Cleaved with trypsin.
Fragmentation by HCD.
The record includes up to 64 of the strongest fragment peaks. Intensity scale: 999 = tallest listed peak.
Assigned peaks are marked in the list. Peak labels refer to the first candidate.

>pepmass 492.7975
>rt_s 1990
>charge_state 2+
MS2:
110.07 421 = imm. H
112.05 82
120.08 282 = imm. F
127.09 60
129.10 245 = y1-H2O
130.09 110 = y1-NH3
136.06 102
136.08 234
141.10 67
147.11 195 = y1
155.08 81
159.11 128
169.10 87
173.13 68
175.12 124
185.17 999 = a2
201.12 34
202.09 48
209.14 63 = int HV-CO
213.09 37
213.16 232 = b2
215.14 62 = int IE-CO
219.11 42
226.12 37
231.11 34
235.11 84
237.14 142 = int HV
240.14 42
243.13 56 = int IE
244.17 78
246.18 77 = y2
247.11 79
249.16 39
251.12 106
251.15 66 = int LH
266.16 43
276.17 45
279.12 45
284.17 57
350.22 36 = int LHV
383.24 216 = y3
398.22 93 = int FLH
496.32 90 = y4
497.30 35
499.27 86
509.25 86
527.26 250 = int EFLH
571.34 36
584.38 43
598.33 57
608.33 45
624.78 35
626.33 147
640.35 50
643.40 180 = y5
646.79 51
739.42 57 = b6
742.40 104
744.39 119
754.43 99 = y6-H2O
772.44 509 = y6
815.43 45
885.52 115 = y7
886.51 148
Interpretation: VIEFLHVK
Match confidence: almost certain
Precursor error: +0.0 ppm; Bonds covered: 7 of 7; Residues whose order the peaks leave open: none